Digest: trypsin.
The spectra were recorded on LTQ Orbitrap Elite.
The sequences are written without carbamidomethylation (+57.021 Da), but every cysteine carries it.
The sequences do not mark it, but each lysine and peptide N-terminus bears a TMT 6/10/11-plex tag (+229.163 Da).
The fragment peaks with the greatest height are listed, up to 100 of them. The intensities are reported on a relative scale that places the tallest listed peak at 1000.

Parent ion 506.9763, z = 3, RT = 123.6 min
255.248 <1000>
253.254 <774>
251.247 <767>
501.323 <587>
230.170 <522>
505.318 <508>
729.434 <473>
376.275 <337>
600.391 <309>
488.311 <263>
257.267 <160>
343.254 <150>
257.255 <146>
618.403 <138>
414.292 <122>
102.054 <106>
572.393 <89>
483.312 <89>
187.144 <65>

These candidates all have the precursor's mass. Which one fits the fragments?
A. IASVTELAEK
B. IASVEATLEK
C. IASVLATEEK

The answer is B, IASVEATLEK. Matches (b and y ions) = 6 for A, 8 for B and 6 for C.

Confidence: high
Annotated peaks: 102.054: imm(E), 230.170: tag ion, 343.254: b1, 376.275: y1, 414.292: b2, 483.312: b3-H2O, 501.323: b3, 505.318: y2, 572.393: a4, 600.391: b4, 618.403: y3, 729.434: b5